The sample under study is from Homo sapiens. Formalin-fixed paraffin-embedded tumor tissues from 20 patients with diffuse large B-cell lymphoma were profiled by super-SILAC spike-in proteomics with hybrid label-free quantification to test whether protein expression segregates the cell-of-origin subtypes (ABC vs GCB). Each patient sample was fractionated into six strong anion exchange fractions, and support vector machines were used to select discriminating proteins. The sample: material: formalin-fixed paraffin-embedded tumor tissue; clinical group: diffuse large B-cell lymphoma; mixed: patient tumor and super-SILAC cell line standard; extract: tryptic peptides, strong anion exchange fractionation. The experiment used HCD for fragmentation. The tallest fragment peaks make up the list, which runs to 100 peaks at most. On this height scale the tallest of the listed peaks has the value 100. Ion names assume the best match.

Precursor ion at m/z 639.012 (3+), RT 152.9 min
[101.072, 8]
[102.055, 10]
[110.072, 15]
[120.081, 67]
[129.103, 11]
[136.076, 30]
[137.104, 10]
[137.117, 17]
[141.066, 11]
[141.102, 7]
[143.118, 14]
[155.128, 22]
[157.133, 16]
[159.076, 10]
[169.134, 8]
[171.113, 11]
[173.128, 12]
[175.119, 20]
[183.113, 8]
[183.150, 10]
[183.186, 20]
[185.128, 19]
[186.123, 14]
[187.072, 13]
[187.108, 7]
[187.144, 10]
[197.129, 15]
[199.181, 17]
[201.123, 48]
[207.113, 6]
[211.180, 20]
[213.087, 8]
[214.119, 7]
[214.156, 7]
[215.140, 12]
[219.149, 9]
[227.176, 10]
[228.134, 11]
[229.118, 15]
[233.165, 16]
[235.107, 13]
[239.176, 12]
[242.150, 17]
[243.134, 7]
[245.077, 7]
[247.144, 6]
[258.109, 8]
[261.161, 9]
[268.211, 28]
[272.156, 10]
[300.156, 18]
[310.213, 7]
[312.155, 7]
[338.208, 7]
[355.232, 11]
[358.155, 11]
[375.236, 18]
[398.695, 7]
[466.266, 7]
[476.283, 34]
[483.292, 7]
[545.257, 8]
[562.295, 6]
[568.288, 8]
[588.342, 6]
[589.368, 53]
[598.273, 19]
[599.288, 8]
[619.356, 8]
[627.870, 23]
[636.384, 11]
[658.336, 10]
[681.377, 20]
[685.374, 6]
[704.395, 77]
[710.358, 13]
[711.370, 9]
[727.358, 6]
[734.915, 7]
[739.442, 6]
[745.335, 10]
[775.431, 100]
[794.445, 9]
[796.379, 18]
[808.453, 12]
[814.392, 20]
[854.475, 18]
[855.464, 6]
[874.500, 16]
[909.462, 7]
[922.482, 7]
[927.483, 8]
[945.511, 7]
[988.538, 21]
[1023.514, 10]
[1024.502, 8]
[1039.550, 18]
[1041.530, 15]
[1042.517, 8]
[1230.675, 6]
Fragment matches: 775.431 (y(7)), 704.395 (y(6)), 589.368 (y(5)), 476.283 (y(4)), 988.538 (y(9)), 175.119 (y(1)), 814.392 (b(7)), 796.379 (b(7)-18), 300.156 (ADL internal), 375.236 (y(3)), 242.150 (b(2)), 874.500 (y(8)), 1041.530 (b(9)), 355.232 (b(3)), 1023.514 (b(9)-18), 102.055 (imm. E), 927.483 (b(8)), 101.072 (a(1)), 1024.502 (b(9)-17), 214.156 (a(2)), 909.462 (b(8)-18), 466.266 (b(4)-17), 483.292 (b(4)), 338.208 (b(3)-17), 727.358 (b(6))
First choice: QLLQEDSLNVADLTSLR
Chance of being right: 99%
Chemical formula: C81H139N23O30
Share of listed intensity explained: 35%
Observed mass: 1914.014 Da